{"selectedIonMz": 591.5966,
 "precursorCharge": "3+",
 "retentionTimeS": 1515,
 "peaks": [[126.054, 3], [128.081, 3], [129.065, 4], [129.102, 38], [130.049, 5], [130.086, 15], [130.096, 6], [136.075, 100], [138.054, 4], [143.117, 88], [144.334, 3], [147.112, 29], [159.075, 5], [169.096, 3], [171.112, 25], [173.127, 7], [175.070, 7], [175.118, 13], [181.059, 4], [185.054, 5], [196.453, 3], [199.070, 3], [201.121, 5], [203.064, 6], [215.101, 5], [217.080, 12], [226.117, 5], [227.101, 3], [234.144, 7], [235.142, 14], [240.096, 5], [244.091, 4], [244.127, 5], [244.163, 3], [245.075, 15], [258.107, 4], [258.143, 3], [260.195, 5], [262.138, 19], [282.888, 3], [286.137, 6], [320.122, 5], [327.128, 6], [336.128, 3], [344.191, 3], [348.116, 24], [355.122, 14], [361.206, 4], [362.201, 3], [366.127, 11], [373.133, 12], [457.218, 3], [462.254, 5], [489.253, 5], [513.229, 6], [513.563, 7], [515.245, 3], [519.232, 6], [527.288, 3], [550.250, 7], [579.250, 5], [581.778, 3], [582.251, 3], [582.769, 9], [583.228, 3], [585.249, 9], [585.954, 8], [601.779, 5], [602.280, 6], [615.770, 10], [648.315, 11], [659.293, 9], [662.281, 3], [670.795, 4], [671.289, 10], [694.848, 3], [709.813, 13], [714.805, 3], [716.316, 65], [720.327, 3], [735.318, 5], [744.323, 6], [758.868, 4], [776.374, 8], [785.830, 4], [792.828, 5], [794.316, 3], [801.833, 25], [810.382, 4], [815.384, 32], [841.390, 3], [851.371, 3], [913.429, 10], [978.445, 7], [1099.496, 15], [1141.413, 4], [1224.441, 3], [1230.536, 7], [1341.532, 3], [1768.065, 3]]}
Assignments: 147.112 = y1 | 262.138 = y2 | 361.206 = y3 | 462.254 = y4 | 648.315 = y6 | 776.374 = y7 | 913.429 = y8 | 457.218 = y8++ | 1099.496 = y10 | 550.250 = y10++ | 1230.536 = y11 | 615.770 = y11++ | 744.323 = y13++ | 801.833 = y14++ | 851.371 = y15++ | 171.112 = b2 | 286.137 = b3 | 129.102 = y1-H2O | 130.086 = y1-NH3 | 244.127 = y2-H2O | 513.229 = y9-NH3++ | 670.795 = y12-H2O++ | 671.289 = y12-NH3++ | 735.318 = y13-H2O++ | 792.828 = y14-H2O++ | 583.228 = b11-NH3++ | 143.117 = a2 | 258.143 = a3 | 355.122 = internal DEQ-H2O | 373.133 = internal DEQ
Best hit: AVDEQMGEHQGETVDK, secure
Modifications: none
Formula: C71H113N21O30S
Mass error: -0.2 ppm
Explained intensity: 41%
Source protein: Trichohyalin-like (LOC115580185, A0A671TIU8)
Position in protein: 677-692
Organism: Sparus aurata
Residues the ladder does not order: E4-Q5, G7-E8, G11-E12

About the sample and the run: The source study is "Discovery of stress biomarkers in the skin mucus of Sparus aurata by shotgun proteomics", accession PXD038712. Taxon: Sparus aurata. Experimental condition: material: skin mucus; treatment: repeated net-handling. Enzymatic digestion was performed using trypsin. These spectra were measured on Q Exactive.